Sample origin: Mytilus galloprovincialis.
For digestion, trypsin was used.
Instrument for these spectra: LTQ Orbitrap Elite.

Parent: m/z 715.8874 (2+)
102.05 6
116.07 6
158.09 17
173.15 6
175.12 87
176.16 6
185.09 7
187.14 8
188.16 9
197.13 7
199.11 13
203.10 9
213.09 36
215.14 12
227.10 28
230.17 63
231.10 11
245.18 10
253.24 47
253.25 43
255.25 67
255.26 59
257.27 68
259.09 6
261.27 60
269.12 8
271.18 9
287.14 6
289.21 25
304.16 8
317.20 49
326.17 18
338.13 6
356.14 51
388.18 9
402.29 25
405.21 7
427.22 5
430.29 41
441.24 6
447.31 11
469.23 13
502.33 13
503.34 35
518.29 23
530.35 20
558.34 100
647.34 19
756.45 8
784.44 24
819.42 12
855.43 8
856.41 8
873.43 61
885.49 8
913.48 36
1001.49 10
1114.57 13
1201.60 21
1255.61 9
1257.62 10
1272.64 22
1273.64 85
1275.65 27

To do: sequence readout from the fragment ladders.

The precursor sits at m/z 715.8874 with charge 2+, so the neutral mass is 1429.760 Da.

y series, C-terminal residue first, counted from water plus a proton (19.018):
y1 175.12: +156.10 = R
y2 304.16: +129.04 = E
y3 405.21: +101.05 = T
y4 518.29: +113.08 = L/I
y5 647.34: +129.05 = E
y7 873.43: +226.09 = a gap that fits E + P (order open)
y8 1001.49: +128.06 = Q
y9 1114.57: +113.08 = L/I
From the end of the y ladder to the whole peptide (MH+): 316.20 = S with the terminal +229.16

b-ion ladder, read starting at the N-terminus, from a single proton (1.007):
b1 317.20: +316.19 = S with the terminal +229.16
b2 430.29: +113.09 = L/I
b3 558.34: +128.05 = Q
b5 784.44: +226.10 = a gap that fits E + P (order open)
b6 913.48: +129.04 = E

These steps get as far as [TMT6plex]-SLQ{226.10}ELTER, leaving the gaps open. Any L could be I.

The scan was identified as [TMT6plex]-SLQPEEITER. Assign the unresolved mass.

The gap of 226.10 is PE, calculated 226.095.
The peptide's calculated mass is 1429.762 Da.

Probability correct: 99%
Peak labels:
175.12 → y1
304.16 → y2
405.21 → y3
518.29 → y4
647.34 → y5
873.43 → y7
1001.49 → y8
1114.57 → y9
317.20 → b1
430.29 → b2
558.34 → b3
784.44 → b5
913.48 → b6
158.09 → y1-NH3
287.14 → y2-NH3
388.18 → y3-NH3
856.41 → y7-NH3
289.21 → a1
402.29 → a2
530.35 → a3
756.45 → a5
885.49 → a6
338.13 → int(PEE-H2O)
356.14 → int(PEE)
469.23 → int(PEEI)
102.05 → immonium E
230.17 → whole tag